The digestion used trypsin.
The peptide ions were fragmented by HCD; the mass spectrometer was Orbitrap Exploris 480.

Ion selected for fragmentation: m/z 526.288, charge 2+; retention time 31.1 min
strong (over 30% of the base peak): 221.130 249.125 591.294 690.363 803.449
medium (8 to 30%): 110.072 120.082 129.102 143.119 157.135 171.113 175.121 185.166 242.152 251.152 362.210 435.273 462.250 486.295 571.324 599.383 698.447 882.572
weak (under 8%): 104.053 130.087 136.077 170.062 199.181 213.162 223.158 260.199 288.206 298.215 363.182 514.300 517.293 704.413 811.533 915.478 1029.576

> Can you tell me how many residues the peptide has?
A total of 9 residues.

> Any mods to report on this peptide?
The answer is no.

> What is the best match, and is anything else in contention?
1. TFLVEVMGR 99%

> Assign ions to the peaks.
104.053 is Imm-M, 120.082 is Imm-F, 175.121 is y1, 185.166 is int LV-CO, 213.162 is int LV, 221.130 is a2, 249.125 is b2, 362.210 is b3, 363.182 is y3, 462.250 is y4, 591.294 is y5, 690.363 is y6, 803.449 is y7
Probably mixed in: AVALVLPELK [z=2] - 171.113 is b2, 242.152 is b3, 260.199 is y2, 486.295 is y4, 599.383 is y5, 698.447 is y6, 811.533 is y7, 882.572 is y8